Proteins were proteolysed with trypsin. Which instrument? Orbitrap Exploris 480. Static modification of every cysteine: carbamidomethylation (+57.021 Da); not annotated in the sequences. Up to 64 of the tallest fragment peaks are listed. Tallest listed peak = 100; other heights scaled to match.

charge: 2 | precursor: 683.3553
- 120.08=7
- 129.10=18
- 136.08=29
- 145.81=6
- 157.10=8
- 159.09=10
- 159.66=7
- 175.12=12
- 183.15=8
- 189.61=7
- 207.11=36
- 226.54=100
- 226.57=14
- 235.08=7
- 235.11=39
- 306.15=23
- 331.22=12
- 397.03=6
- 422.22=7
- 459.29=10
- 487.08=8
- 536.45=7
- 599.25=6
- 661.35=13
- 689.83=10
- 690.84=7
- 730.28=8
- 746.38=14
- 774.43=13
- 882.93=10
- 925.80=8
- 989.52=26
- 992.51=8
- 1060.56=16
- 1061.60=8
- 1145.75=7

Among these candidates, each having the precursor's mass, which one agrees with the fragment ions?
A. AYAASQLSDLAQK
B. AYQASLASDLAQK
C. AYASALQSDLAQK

Candidate A. How many b and y ions does each candidate match? 7 for A, 3 for B and 5 for C.

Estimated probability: 99%
Identified fragments:
y1-H2O	129.10
Y immonium	136.08
a2	207.11
b2	235.11
b3	306.15
y4	459.29
y6	661.35
y7	774.43
y9	989.52
y10	1060.56